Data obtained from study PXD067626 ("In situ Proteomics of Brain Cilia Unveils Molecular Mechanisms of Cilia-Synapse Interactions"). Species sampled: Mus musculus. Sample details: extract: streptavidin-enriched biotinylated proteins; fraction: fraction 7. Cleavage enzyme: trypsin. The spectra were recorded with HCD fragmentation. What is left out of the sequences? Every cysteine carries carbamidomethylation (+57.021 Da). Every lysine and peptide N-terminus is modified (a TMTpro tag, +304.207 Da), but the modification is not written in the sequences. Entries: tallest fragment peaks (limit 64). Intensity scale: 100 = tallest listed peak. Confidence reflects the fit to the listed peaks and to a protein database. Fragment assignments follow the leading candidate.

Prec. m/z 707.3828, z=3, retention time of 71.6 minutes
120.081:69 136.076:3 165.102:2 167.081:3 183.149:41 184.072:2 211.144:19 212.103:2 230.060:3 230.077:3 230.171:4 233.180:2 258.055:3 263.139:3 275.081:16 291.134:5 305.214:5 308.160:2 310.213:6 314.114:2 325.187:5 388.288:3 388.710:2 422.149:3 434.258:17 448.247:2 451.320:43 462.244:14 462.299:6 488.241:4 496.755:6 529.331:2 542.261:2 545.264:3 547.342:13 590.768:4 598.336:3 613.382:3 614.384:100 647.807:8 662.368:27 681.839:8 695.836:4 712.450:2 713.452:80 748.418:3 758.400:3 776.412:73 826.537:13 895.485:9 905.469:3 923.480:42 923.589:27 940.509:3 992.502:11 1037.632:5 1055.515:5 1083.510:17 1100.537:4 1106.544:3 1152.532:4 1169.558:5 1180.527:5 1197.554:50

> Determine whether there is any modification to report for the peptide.
No, there is none to report.

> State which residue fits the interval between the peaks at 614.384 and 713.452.
The two peaks differ by 99.068; this matches valine (V), residue mass 99.068.

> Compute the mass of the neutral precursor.
It comes to 2119.127 Da, via (m/z − 1.00728) × 3.

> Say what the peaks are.
* 451.320 = y1 +K
* 614.384 = y2 +Y
* 713.452 = y3 +V
* 826.537 = y4 +I
* 923.589 = y5 +P
* 462.299 = y5++
* 1037.632 = y6 +N
* 434.258 = b1 +E
* 547.342 = b2 +L
* 662.368 = b3 +D
* 776.412 = b4 +N
* 923.480 = b5 +F
* 1083.510 = b6 +C
* 1197.554 = b7 +N
* 529.331 = b2-H2O
* 758.400 = b4-H2O
* 905.469 = b5-H2O
* 1180.527 = b7-NH3
* 748.418 = a4
* 895.485 = a5
* 1055.515 = a6
* 1169.558 = a7
* 183.149 = int PI-CO
* 211.144 = int PI
* 212.103 = int NP
* 230.077 = int DN
* 263.139 = int VY
* 275.081 = int CN
* 310.213 = int PIV
* 325.187 = int NPI
* 422.149 = int NFC
* 120.081 = imm F
* 136.076 = imm Y
* 305.214 = intact tag

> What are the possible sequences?
ELDNFCNPIVYK - 0.99

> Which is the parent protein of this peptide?
Heat shock 70 kDa protein 4L (Hspa4l, P48722), residues 777 to 788.

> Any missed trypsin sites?
No missed cleavages.

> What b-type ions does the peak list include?
b1, b2, b3, b4, b5, b6 and b7.